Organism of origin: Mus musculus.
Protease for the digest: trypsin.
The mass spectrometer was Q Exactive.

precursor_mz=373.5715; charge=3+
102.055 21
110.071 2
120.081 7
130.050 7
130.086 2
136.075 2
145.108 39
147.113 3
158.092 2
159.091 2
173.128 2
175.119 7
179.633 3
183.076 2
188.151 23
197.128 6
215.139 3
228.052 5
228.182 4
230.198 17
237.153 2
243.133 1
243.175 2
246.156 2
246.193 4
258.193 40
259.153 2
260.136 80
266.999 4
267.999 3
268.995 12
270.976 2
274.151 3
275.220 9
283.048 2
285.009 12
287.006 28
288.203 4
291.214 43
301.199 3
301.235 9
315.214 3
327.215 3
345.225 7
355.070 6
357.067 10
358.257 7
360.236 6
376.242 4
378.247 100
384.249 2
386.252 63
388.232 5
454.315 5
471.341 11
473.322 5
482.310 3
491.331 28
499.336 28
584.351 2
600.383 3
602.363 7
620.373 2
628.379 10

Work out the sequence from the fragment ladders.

From precursor m/z 373.5715 and charge 3+, the neutral mass comes to 1117.693 Da.

y series from the C-terminal end, starting value H2O + H+ (19.018):
y1 291.214: +272.196 = K(+144.10)
y2 378.247: +87.033 = S
y3 491.331: +113.084 = L/I
y4 620.373: +129.042 = E
MH+ exceeds the last y ion by 498.33, corresponding to an open gap

b ladder, read from the N-terminal end, beginning with a proton (1.007):
b1 258.193: +257.186 = L/I with the terminal +144.10
b2 386.252: +128.059 = Q
b3 499.336: +113.084 = L/I
b4 628.379: +129.043 = E
What is left from the last b ion to MH+ less water: 472.31 = an open gap

(itraq4)-LQLELSK(itraq4) is the matched peptide, and its calculated mass is 1117.695 Da. Telling L from I takes more than these masses.

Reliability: 0.99
Labelled peaks:
| m/z | ion |
|---|---|
| 102.055 | immonium E |
| 145.108 | whole tag |
| 215.139 | int. LE-28 |
| 230.198 | a1 |
| 243.133 | int. LE |
| 258.193 | b1 |
| 291.214 | y1 |
| 358.257 | a2 |
| 360.236 | y2-18 |
| 378.247 | y2 |
| 386.252 | b2 |
| 471.341 | a3 |
| 473.322 | y3-18 |
| 482.310 | b3-17 |
| 491.331 | y3 |
| 499.336 | b3 |
| 600.383 | a4 |
| 602.363 | y4-18 |
| 620.373 | y4 |
| 628.379 | b4 |